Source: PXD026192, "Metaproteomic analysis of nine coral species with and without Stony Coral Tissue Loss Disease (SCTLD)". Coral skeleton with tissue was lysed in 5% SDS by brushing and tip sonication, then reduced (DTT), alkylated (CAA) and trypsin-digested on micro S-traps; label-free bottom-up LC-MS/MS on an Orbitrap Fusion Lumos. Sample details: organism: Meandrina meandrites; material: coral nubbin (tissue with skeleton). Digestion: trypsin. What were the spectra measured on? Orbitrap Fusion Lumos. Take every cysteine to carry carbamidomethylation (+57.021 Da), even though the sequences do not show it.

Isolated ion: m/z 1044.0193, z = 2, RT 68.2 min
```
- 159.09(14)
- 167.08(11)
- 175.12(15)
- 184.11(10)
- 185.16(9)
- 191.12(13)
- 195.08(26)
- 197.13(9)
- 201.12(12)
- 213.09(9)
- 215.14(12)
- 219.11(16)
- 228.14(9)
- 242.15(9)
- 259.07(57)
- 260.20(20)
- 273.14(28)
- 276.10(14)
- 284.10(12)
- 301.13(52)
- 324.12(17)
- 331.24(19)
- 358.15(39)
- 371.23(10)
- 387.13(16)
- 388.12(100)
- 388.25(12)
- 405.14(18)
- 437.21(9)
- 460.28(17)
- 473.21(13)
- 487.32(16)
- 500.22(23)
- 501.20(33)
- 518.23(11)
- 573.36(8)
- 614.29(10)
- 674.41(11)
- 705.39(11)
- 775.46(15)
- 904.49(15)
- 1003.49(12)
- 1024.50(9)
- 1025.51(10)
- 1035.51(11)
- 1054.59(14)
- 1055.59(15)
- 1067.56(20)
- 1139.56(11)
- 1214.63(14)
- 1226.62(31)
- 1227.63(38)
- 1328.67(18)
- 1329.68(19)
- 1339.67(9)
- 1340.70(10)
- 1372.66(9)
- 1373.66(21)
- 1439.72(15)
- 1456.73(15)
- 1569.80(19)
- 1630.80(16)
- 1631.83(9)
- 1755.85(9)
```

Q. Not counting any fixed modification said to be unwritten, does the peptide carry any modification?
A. Yes. On the peptide: oxidation on M2.

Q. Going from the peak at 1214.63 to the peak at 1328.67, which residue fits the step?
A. A gap of 114.04 fits asparagine (N), residue mass 114.04.

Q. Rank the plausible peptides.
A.
- QM(+15.99)ELLQNFYETTLEALK (prob. 99%)

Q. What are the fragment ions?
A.
- int(TL-H2O), 197.13
- int(TL), 215.14
- int(LQ), 242.15
- b2-NH3, 259.07
- y2, 260.20
- b2, 276.10
- y3, 331.24
- b3-H2O, 387.13
- b3-NH3, 388.12
- b3, 405.14
- y4, 460.28
- b4-H2O, 500.22
- b4-NH3, 501.20
- b4, 518.23
- y5, 573.36
- b5-NH3, 614.29
- y6, 674.41
- y7, 775.46
- y8, 904.49
- prec-NH3++, 1035.51
- y9, 1067.56
- y10, 1214.63
- y11, 1328.67
- y11 iso1, 1329.68
- y12-NH3, 1439.72
- y12, 1456.73

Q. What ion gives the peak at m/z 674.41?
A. Ion: y6. m/z: 674.41. Corresponds to the last 6 residues (TLEALK), charge 1+.